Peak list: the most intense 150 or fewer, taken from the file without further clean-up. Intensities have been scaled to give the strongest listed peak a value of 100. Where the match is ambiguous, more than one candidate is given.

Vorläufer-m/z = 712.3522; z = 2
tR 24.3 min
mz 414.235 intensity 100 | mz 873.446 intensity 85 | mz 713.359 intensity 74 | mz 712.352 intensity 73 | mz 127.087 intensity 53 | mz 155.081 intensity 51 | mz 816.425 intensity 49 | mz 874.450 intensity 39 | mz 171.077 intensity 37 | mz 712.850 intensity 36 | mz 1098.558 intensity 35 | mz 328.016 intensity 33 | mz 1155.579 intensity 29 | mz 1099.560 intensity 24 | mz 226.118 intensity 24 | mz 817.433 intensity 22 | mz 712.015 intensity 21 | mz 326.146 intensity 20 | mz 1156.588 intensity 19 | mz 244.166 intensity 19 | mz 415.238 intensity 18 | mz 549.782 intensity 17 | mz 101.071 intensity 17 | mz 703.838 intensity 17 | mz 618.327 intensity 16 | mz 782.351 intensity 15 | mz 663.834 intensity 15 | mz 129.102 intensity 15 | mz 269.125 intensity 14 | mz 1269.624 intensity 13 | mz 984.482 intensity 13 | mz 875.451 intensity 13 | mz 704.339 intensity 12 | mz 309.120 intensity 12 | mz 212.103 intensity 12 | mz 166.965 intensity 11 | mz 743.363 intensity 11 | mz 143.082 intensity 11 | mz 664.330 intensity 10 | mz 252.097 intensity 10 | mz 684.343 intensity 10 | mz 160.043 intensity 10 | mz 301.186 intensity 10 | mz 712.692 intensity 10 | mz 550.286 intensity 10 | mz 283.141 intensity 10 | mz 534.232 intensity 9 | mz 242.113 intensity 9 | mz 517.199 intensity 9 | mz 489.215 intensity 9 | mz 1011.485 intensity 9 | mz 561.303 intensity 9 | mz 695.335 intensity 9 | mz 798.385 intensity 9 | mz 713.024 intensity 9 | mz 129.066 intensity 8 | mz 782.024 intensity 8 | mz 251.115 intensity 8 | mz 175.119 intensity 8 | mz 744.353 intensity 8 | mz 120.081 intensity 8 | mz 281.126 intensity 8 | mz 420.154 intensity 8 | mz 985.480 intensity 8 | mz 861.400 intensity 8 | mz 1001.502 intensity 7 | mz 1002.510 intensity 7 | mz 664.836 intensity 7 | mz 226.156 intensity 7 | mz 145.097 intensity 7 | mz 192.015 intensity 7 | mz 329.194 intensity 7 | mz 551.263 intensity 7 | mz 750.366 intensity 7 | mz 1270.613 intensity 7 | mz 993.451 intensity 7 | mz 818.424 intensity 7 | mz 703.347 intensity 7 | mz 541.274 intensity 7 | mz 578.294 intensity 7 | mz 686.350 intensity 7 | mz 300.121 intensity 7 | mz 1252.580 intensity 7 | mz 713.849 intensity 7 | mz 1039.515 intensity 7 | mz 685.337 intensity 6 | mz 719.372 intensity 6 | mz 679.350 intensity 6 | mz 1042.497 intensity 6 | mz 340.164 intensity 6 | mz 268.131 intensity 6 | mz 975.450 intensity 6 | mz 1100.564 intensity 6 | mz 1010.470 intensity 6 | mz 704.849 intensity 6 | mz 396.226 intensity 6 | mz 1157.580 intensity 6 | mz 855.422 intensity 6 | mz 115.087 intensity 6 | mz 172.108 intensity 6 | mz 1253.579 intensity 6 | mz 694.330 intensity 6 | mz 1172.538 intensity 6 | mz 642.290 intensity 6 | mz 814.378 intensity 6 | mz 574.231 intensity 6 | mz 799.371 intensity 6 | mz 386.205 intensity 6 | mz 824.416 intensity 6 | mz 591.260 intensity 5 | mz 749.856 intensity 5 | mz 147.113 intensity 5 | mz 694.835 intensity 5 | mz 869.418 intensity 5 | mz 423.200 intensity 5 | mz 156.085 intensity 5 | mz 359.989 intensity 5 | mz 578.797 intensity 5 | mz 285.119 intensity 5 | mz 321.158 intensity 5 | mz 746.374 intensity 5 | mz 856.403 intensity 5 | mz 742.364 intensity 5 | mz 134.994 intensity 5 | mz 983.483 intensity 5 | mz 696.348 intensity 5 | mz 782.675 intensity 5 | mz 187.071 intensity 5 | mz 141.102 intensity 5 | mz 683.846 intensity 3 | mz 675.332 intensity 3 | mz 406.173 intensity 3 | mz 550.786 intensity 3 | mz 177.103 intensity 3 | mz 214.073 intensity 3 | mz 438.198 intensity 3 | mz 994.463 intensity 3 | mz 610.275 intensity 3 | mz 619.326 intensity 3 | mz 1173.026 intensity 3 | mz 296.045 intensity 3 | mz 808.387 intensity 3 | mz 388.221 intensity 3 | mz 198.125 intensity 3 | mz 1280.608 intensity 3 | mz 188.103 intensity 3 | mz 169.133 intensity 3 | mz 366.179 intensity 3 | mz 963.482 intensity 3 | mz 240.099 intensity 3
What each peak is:
mz,ion
101.07,imm Q
120.08,imm F
127.09,a2
129.10,y1-H2O
143.08,internal P(+15.99)G-CO
147.11,y1
155.08,b2
156.09,b2 13C
171.08,internal P(+15.99)G
198.13,internal PQ-CO
212.10,internal PN
226.12,internal PQ
226.16,y2-H2O
244.17,y2
251.12,b3-H2O
252.10,b3-NH3
268.13,internal P(+15.99)GP
269.13,b3
283.14,internal GPQ
301.19,y3
309.12,b4-NH3
326.15,b4
340.16,internal GPQG
366.18,internal PNGP
396.23,y4-H2O
406.17,b5-NH3
414.24,y4
415.24,y4 13C
423.20,b5
534.23,b6-NH3
541.27,y11-NH3^2
549.78,y11^2
550.29,y11^2 13C
550.79,y11^2 13C2
561.30,y5
578.29,y12^2
578.80,y12^2 13C
618.33,y6
619.33,y6 13C
675.33,y14-NH3^2
683.85,y14^2
703.35,prec-H2O^2
703.84,prec-NH3^2
704.34,prec-NH3^2 13C
712.35,prec^2
712.85,prec^2 13C
719.37,y7
816.43,y8
817.43,y8 13C
873.45,y9
874.45,y9 13C
875.45,y9 13C2
984.48,y10-NH3
985.48,y10-NH3 13C
993.45,b11-NH3
994.46,b11-NH3 13C
1001.50,y10
1002.51,y10 13C
1010.47,b11
1098.56,y11
1099.56,y11 13C
1100.56,y11 13C2
1155.58,y12
1156.59,y12 13C
1269.62,y13
Shortlist:
1. GPNGPQGPTGFP(+15.99)GPK | 0.90
Mods: oxidation on P12
Elemental formula: C63H94N18O20
Calculated mass: 1422.6892 Da
Explained intensity: 63%
Cleavages seen: 14 of 14
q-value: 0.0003
Taxon: Homo sapiens
Residues whose order the peaks leave open: none

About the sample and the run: Sample from Homo sapiens. Sample details: material: dermis (de-epithelialized skin); extract: 4 M guanidine hydrochloride (integral ECM fraction). The proteins had been digested by trypsin. The spectra were recorded on Q Exactive.